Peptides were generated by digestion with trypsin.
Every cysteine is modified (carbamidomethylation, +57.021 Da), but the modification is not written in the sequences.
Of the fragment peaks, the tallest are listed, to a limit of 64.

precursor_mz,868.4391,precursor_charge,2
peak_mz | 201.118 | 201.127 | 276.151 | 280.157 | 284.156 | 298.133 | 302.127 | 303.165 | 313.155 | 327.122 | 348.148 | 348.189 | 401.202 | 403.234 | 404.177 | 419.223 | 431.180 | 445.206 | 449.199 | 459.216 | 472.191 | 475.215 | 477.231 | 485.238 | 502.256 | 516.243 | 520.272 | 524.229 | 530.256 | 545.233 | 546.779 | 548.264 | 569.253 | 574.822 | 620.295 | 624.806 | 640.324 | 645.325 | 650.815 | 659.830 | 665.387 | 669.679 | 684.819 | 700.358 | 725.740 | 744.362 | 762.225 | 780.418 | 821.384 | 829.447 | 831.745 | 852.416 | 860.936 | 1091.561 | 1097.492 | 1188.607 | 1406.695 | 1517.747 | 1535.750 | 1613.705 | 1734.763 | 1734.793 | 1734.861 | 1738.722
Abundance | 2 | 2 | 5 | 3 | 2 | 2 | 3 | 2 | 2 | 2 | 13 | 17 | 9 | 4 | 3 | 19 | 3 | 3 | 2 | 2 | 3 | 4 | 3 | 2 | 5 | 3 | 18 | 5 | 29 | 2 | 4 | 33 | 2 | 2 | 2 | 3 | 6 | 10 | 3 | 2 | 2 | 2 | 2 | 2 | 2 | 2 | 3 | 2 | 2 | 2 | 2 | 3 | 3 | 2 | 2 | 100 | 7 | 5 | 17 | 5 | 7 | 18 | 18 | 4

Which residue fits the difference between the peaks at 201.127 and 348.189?
Gap of 147.062 observed, consistent with residue mass 147.068 for phenylalanine (F).

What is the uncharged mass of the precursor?
With 1.00728 as the proton mass, (m/z − 1.00728) × 2 = 1734.864 Da.

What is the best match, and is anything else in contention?
TVFAEPPVDDLYLEK
Match probability: 99%
Alternatives: none in contention

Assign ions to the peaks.
| m/z | ion |
|---|---|
| 276.151 | y(2) +EK |
| 665.387 | y(5) +LYL |
| 780.418 | y(6) +D |
| 1091.561 | y(9) +PVD |
| 1188.607 | y(10) +P |
| 1535.750 | y(13) +FAE |
| 201.127 | b(2) +TV |
| 348.189 | b(3) +F |
| 419.223 | b(4) +A |
| 548.264 | b(5) +E |
| 645.325 | b(6) +P |
| 650.815 | y(11)-NH3++ |
| 1517.747 | y(13)-H2O |
| 530.256 | b(5)-H2O |
| 520.272 | a(5) |
| 445.206 | int(FAEP) |
| 524.229 | int(PPVDD) |